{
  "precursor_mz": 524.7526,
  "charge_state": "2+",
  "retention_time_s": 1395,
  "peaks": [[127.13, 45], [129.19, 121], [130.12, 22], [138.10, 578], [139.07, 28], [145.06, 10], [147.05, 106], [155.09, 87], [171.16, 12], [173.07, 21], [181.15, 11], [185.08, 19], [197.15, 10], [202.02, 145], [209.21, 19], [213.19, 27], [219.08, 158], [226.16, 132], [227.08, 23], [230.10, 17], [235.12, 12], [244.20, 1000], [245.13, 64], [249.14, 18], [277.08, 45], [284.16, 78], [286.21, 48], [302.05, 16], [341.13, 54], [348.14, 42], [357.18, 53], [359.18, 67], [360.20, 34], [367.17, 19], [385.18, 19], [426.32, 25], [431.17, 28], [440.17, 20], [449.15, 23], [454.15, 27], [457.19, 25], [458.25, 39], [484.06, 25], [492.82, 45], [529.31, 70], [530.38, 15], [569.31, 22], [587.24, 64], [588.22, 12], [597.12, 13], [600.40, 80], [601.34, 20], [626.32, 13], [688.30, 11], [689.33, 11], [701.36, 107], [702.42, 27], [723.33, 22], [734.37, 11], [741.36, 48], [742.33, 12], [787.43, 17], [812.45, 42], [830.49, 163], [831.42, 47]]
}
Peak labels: y(1)-H2O = 129.19 | y(1) = 147.05 | b(2)-NH3 = 202.02 | b(2) = 219.08 | y(2)-H2O = 226.16 | y(2) = 244.20 | y(3)-H2O = 341.13 | b(3) = 348.14 | y(3) = 359.18 | b(4)-H2O = 431.17 | b(4) = 449.15 | y(5) = 529.31 | y(5) iso1 = 530.38 | y(6) = 600.40 | y(6) iso1 = 601.34 | y(7) = 701.36 | y(7) iso1 = 702.42 | y(8)-H2O = 812.45 | y(8) = 830.49 | y(8) iso1 = 831.42
Proposed peptides:
* AM[+15.9949]ETAGLDPK (99%)
Modified residues: oxidation on M2; Elemental formula: C43H73N11O17S; Calculated mass: 1047.4907 Da; Intensity explained: 58%; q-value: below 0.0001; Protein match: 3-oxoacyl-(Acyl-carrier-protein) synthase 1 KasA (kasA, I7FPP0); Residues: 294-303; Species: Mycolicibacterium smegmatis; Neutral mass: 1047.491 Da; Stretches of unproven order: A1-M2, G6-L7

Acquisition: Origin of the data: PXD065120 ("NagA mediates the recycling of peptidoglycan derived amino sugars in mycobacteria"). The sample under study is from Mycolicibacterium smegmatis. Sample details: material: whole cells; medium: Middlebrook 7H9; time: mid-exponential phase (OD600 0.8); genotype: nagA deletion mutant. Protease for the digest: trypsin. Instrument = Orbitrap Fusion. MS2 resolution: low (0.5 m/z tolerance).